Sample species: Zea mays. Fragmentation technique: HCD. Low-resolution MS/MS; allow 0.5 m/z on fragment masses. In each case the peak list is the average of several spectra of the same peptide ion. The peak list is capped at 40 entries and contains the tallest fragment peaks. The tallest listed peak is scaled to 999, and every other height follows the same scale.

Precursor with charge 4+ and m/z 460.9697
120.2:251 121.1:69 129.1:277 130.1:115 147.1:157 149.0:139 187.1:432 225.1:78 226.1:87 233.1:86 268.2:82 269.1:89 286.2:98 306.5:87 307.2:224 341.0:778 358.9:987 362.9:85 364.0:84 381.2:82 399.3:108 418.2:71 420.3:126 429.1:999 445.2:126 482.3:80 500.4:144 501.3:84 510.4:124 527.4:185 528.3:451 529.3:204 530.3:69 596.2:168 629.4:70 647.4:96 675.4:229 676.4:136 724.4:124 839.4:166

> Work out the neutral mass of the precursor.
That works out to 1839.850 Da: (m/z − 1.00728) × 4.

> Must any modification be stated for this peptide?
Yes. What should be reported: carbamidomethylation on C11 and carbamidomethylation on C13.

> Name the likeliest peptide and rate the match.
ERLEFLDVDKC[+57.0215]EC[+57.0215]K - confident

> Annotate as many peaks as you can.
mz,ion
147.1,y1
307.2,y2
596.2,y4
724.4,y5
362.9,y5++
839.4,y6
420.3,y6++
527.4,y8++
286.2,b2
399.3,b3
528.3,b4
675.4,b5
129.1,y1-H2O
418.2,y3-H2O
268.2,b2-H2O
269.1,b2-NH3
381.2,b3-H2O
510.4,b4-H2O
647.4,a5
120.2,F immonium
529.3,b4 13C

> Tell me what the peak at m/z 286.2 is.
Assignment for m/z 286.2: b2, i.e. the first 2 residues (ER), charge 1+.